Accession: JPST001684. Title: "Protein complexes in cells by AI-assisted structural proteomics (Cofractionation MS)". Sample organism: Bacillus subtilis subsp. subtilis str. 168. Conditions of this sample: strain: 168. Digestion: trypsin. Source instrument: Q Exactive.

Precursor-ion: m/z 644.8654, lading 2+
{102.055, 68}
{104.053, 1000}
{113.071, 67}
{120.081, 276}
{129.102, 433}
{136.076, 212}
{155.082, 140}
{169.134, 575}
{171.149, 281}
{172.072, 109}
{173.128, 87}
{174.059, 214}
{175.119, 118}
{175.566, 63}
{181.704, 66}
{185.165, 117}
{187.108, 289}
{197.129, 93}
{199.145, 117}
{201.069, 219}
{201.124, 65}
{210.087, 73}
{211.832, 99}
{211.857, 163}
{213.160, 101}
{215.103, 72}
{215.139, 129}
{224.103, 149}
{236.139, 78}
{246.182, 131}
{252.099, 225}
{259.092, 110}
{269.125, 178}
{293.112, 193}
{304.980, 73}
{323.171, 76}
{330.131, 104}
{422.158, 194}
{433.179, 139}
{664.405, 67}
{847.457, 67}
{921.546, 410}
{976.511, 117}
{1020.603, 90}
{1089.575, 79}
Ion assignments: y1-H2O at 129.102; y9 at 921.546; F immonium at 120.081; b3-NH3 at 252.099; b3 at 269.125; y2 at 246.182; b2 at 172.072; y10 at 1020.603; y6 at 664.405
Peptide matches: {"NGPVGTVSLAFVK": "90%"}
Modifications: none
Formula: C59H97N15O17
Theoretical neutral mass: 1287.7187 Da
Precursor mass error: -1.9 ppm
Intensity explained: 25%
Backbone bonds with an ion: 5 of 12
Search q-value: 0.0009
Protein's organism: Bacillus subtilis